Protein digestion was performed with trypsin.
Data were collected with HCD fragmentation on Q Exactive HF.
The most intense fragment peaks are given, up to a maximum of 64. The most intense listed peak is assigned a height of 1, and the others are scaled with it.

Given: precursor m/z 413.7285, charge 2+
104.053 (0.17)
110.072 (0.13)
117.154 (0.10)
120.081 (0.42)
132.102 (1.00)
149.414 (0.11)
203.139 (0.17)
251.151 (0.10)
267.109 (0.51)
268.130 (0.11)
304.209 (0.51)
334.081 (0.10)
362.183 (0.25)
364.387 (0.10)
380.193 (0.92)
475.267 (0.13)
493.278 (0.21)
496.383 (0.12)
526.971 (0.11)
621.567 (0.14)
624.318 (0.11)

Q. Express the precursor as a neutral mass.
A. 825.442 Da, i.e. (m/z − 1.00728) × 2.

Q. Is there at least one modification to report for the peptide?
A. Nope.

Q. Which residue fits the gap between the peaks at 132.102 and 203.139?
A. The separation is 71.037, consistent with alanine (A) at residue mass 71.037.

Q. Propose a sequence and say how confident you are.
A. EHLLMAL
Posterior probability: 98%

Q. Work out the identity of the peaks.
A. {"y1": 132.102, "y2": 203.139, "b2": 267.109, "b3": 380.193, "b4": 493.278, "b5": 624.318, "b3-H2O": 362.183, "b4-H2O": 475.267, "internal-HL": 251.151, "immonium M": 104.053, "immonium H": 110.072}

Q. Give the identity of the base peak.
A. The peak at m/z 132.102 is y1: the last residue (L), charge 1+.

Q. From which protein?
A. Basement membrane-specific heparan sulfate proteoglycan core protein (HSPG2, P98160), residues 1075 to 1081.

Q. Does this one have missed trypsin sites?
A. Missed sites: 0.

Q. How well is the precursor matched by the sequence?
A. The theoretical m/z is 413.7282, which gives an error of +0.7 ppm.